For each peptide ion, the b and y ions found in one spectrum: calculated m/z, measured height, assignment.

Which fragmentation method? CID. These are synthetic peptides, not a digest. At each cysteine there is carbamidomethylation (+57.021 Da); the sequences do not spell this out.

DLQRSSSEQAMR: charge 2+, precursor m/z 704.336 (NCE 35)
229.118 5 b2
306.159 8 y2
344.175 1 b6++
357.177 5 b3
361.169 1 y6++
377.197 14 y3
404.685 1 y7++
452.212 6 b8++
505.255 98 y4
513.278 29 b4
516.241 10 b9++
526.251 19 y9++
551.760 15 b10++
590.280 32 y10++
600.310 10 b5
617.280 5 b11++
634.298 19 y5
646.822 999 y11++
687.342 24 b6
721.330 29 y6
774.374 15 b7
808.362 53 y7
895.394 144 y8
903.417 94 b8
1031.475 31 b9
1051.495 2 y9
1102.512 52 b10
1233.553 60 b11

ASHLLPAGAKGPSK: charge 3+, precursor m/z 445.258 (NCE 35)
147.113 85 y1
148.571 4 b3++
159.076 34 b2
166.102 3 y3++
205.113 1 b4++
234.145 46 y2
258.661 43 y5++
261.655 15 b5++
294.179 44 y6++
296.135 374 b3
310.182 106 b6++
322.690 189 y7++
345.700 55 b7++
358.208 19 y8++
374.211 59 b8++
388.219 324 y4
406.735 999 y9++
409.219 328 b4
463.277 656 y10++
502.288 46 b11++
516.314 148 y5
519.819 990 y11++
522.303 400 b5
550.814 49 b12++
587.351 77 y6
588.348 478 y12++
594.330 174 b13++
619.356 17 b6
631.864 28 y13++
644.373 324 y7
690.393 67 b7
715.410 104 y8
747.415 68 b8
812.462 155 y9
818.452 146 b9
925.547 23 y10
1003.568 1 b11
1038.631 1 y11
1100.621 1 b12

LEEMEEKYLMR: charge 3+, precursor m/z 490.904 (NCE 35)
175.119 16 y1
210.125 2 y3++
243.134 164 b2
291.657 10 y4++
306.159 22 y2
355.705 17 y5++
372.177 30 b3
419.243 30 y3
420.226 76 y6++
445.202 35 b7++
484.747 59 y7++
503.217 9 b4
526.734 5 b8++
550.267 68 y8++
582.307 45 y4
583.276 15 b9++
614.789 999 y9++
632.260 14 b5
679.310 389 y10++
710.402 9 y5
761.302 15 b6
839.444 4 y6
889.397 3 b7
968.487 1 y7
1052.460 2 b8
1165.545 1 b9

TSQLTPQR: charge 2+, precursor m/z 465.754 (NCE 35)
175.119 57 y1
189.087 77 b2
251.143 11 y4++
303.178 24 y2
307.685 2 y5++
317.146 125 b3
371.714 692 y6++
400.230 999 y3
415.230 64 y7++
430.230 428 b4
501.278 781 y4
531.277 381 b5
614.362 568 y5
628.330 12 b6
742.421 257 y6
756.389 54 b7
829.453 5 y7

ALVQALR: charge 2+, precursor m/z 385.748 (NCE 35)
175.119 3 y1
185.128 11 b2
359.240 402 y3
412.255 98 b4
483.293 93 b5
487.299 950 y4
586.367 999 y5
596.377 79 b6
699.451 9 y6

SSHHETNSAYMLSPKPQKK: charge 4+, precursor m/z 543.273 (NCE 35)
167.445 8 y4+++
175.071 50 b2
193.415 6 b5+++
202.137 13 y3++
210.143 7 y5+++
225.098 11 b4++
227.098 49 b6+++
242.494 26 y6+++
265.112 15 b7+++
271.504 17 y7+++
275.208 57 y2
294.123 33 b8+++
309.199 11 y8+++
312.130 35 b3
340.143 91 b6++
352.879 71 y9+++
363.237 86 y6++
372.156 64 b10+++
397.165 166 b7++
403.266 41 y3
406.753 72 y7++
407.234 112 y10+++
415.837 5 b11+++
440.681 323 b8++
449.189 204 b4
463.295 273 y8++
476.199 234 b9++
482.542 232 b13+++
497.938 230 y13+++
500.319 351 y4
528.815 721 y9++
531.620 977 y14+++
557.591 146 b15+++
557.731 146 b10++
578.232 96 b5
610.347 999 y10++
620.321 179 y16+++
623.251 310 b11++
628.414 304 y5
632.628 155 b17+++
645.866 394 y11++
675.327 386 b18+++
679.279 167 b6
679.793 167 b12++
689.382 344 y12++
695.018 71 y18+++
723.309 166 b13++
725.467 151 y6
746.403 184 y13++
771.836 62 b14++
793.322 43 b7
796.927 62 y14++
812.499 79 y7
861.448 28 y15++
880.354 28 b8
884.410 49 b16++
925.583 35 y8
929.978 18 y16++
948.439 70 b17++
951.391 55 b9
1012.486 2 b18++
1056.623 8 y9
1114.455 5 b10
1219.687 2 y10

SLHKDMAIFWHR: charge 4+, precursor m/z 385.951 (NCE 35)
156.097 4 b4+++
156.593 22 y2++
175.119 46 y1
201.123 54 b2
233.642 11 b4++
238.120 3 b6+++
249.632 22 y3++
277.154 3 y6+++
291.156 54 b5++
299.493 3 b8+++
312.178 128 y2
323.166 89 y4++
338.182 21 b3
348.516 34 b9+++
356.676 18 b6++
359.176 10 y8+++
379.708 158 y5++
392.195 12 b7++
401.875 64 y9+++
410.543 16 b10+++
415.227 107 y6++
447.561 999 y10+++
448.737 90 b8++
456.229 20 b11+++
466.277 21 b4
480.747 71 y7++
485.256 75 y11+++
498.257 117 y3
522.271 64 b9++
538.261 26 y8++
581.304 6 b5
602.308 21 y9++
615.310 5 b10++
645.326 91 y4
712.345 3 b6
727.380 1 y11++
758.410 11 y5
783.382 6 b7
829.447 3 y6
896.466 4 b8
960.487 1 y7
1043.534 1 b9

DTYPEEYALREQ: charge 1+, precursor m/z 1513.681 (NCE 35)
432.220 2 y3
477.198 1 b4
545.304 7 y4
606.241 1 b5
616.341 14 y5
735.283 4 b6
779.405 116 y6
898.346 5 b7
908.447 122 y7
969.384 8 b8
1037.490 5 y8
1082.468 10 b9
1134.543 67 y9
1238.569 74 b10
1297.606 45 y10
1367.611 123 b11
1398.654 999 y11